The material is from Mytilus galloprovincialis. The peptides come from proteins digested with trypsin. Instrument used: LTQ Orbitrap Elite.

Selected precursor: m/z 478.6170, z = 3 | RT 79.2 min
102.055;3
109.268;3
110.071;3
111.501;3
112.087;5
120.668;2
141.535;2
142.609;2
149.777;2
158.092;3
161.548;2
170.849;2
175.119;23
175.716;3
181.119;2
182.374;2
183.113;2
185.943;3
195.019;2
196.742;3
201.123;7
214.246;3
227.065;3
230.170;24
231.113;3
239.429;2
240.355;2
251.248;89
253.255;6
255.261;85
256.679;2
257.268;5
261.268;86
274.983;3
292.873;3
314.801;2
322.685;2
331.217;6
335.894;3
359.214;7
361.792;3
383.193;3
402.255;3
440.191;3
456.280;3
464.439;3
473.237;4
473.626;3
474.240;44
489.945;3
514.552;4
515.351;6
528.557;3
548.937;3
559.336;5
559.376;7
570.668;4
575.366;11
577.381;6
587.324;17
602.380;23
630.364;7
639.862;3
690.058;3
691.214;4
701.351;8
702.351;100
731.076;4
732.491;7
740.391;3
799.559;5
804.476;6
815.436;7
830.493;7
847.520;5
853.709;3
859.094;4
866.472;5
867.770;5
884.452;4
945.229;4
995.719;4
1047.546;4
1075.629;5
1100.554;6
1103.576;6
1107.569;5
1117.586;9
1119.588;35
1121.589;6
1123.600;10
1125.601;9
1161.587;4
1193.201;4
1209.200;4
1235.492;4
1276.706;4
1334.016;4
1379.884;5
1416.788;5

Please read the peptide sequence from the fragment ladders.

The precursor at m/z 478.6170 with charge 3+ has a neutral mass of 1432.829 Da.

y ladder as read from the C-terminus, with water plus a proton (19.018) as the base:
y1 175.119: +156.101 = R
y? 732.491: +557.372 = unidentified residues
y? 847.520: +115.029 = D
y? 1075.629: +228.109 = possibly D + L/I, or E + V, or M + P
Between the last y ion and the whole peptide (MH+): 358.21 = E with the terminal +229.16

b ladder (N-terminus first), start = proton (1.007):
b1 359.214: +358.207 = E with the terminal +229.16
b2 474.240: +115.026 = D
b3 587.324: +113.084 = L/I
b4 702.351: +115.027 = D
b5 815.436: +113.085 = L/I
Last b ion to MH+ minus water: 600.39 = unidentified residues

Given the precursor mass, the b ion at 815.436 and the y ion at 175.119 break bonds that are 444.29 apart: possibly K(+229.16) + S

Together the steps give [+229.1629]-EDLDL(444.29 Da)R, with each open stretch written as its mass. Read L as L or I.

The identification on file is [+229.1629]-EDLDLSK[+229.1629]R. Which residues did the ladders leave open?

- SK[+229.1629]: calculated 444.290, observed 444.29
The whole peptide comes to 1432.829 Da, against 1432.829 measured.

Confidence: very strong
Ion assignments: 175.119 [y1], 732.491 [y4], 847.520 [y5], 1075.629 [y7], 359.214 [b1], 474.240 [b2], 587.324 [b3], 702.351 [b4], 815.436 [b5], 630.364 [b7++], 158.092 [y1-NH3], 515.351 [y2-NH3], 602.380 [y3-NH3], 830.493 [y5-NH3], 884.452 [b6-H2O], 331.217 [a1], 102.055 [imm E], 112.087 [imm R-NH3], 230.170 [whole tag]